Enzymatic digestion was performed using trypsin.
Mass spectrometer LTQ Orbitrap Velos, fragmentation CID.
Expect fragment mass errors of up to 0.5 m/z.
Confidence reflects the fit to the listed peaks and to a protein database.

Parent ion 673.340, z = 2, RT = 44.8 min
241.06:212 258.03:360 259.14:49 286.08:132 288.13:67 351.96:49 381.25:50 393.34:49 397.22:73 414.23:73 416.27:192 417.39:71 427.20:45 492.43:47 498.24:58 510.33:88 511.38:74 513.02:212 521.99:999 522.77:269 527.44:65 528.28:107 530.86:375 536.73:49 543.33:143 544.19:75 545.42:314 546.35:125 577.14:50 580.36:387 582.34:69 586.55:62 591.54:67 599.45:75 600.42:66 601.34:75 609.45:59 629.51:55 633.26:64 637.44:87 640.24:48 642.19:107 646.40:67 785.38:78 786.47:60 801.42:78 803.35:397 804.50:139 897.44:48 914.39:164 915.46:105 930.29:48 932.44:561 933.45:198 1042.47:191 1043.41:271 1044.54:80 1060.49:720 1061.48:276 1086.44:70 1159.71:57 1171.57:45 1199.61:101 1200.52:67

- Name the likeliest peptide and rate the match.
  WVQEEEERLK, probability 99%

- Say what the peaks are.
  m/z 258.03: a2
m/z 286.08: b2
m/z 397.22: b3-NH3
m/z 414.23: b3
m/z 416.27: y3
m/z 417.39: y3 M+1
m/z 528.28: y4-NH3
m/z 530.86: y8++
m/z 543.33: b4
m/z 545.42: y4
m/z 546.35: y4 M+1
m/z 580.36: y9++
m/z 785.38: y6-H2O
m/z 801.42: b6
m/z 803.35: y6
m/z 804.50: y6 M+1
m/z 914.39: y7-H2O
m/z 930.29: b7
m/z 932.44: y7
m/z 933.45: y7 M+1
m/z 1042.47: y8-H2O
m/z 1043.41: y8-NH3
m/z 1044.54: y8-NH3 M+1
m/z 1060.49: y8
m/z 1061.48: y8 M+1
m/z 1086.44: b8
m/z 1159.71: y9
m/z 1171.57: a9
m/z 1199.61: b9
m/z 1200.52: b9 M+1